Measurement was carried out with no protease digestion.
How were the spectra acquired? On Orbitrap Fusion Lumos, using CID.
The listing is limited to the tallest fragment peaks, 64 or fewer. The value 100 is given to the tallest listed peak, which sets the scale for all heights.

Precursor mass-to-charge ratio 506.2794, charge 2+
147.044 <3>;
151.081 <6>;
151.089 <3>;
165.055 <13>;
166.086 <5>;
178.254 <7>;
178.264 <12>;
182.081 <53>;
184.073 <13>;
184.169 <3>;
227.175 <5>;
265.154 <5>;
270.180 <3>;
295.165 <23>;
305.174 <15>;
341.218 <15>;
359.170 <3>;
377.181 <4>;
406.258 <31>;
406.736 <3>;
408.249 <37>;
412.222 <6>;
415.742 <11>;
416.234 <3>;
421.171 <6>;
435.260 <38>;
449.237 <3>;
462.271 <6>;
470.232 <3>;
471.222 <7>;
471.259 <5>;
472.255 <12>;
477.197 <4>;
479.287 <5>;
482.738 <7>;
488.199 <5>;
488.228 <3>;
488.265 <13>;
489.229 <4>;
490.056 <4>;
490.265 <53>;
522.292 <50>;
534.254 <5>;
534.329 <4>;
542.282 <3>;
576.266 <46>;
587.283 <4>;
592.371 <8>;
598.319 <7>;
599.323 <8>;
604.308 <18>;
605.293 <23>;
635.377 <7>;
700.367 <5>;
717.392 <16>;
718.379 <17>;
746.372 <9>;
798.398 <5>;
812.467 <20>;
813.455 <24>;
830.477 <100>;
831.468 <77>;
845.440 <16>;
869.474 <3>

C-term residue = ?
Tyrosine, i.e. Y.

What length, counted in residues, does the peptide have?
9 residues.

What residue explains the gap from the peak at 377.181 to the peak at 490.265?
That is a gap of 113.084, so it matches leucine or isoleucine (L/I) (residue mass 113.084).

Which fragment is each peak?
182.08 = y1 | 295.17 = y2 | 408.25 = y3 | 522.29 = y4 | 635.38 = y5 | 869.47 = y7 | 377.18 = b4 | 490.27 = b5 | 604.31 = b6 | 717.39 = b7 | 830.48 = b8 | 359.17 = b4-H2O | 472.26 = b5-H2O | 587.28 = b6-NH3 | 700.37 = b7-NH3 | 812.47 = b8-H2O | 813.46 = b8-NH3 | 462.27 = a5 | 227.18 = internal LL | 341.22 = internal INL

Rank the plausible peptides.
AASFINLLY (0.99)